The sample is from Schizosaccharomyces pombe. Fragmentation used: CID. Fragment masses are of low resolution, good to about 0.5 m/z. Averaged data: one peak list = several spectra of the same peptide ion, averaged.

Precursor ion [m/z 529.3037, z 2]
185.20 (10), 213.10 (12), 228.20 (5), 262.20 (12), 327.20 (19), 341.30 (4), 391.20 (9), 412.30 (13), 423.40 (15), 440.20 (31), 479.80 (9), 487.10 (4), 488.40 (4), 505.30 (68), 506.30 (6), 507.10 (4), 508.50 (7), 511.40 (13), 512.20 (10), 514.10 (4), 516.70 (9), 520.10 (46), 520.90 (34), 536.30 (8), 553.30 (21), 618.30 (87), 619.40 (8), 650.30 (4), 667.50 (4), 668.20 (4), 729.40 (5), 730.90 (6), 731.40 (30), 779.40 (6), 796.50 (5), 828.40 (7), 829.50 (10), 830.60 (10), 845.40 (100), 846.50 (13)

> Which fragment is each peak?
{"y2 +SR": 262.20, "y3 +E": 391.20, "y4 +N": 505.30, "y5 +I": 618.30, "y6 +L": 731.40, "y7 +N": 845.40, "y7²⁺": 423.40, "y8²⁺ +L": 479.80, "b2 +VL": 213.10, "b3 +N": 327.20, "b4 +L": 440.20, "b5 +I": 553.30, "b6 +N": 667.50, "b7 +E": 796.50, "y7-NH3": 828.40, "b5-NH3": 536.30, "b6-NH3": 650.30, "b7-NH3": 779.40, "a2": 185.20, "a4": 412.30, "parent-H2O²⁺": 520.10, "y4+i": 506.30, "y5+i": 619.40, "y7+i": 846.50}

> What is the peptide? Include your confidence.
VLNLINESR
Est. probability: 99%
Competing matches: none

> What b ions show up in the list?
b2, b3, b4, b5, b6 and b7.

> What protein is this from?
Uncharacterized protein C4C5.01 (SPAC4C5.01, O14165), residues 162 to 170.

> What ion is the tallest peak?
Peak m/z 845.40 -> y7: the last 7 residues (NLINESR), charge 1+.

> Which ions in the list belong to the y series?
y2, y3, y4, y5, y6, y7 and y8.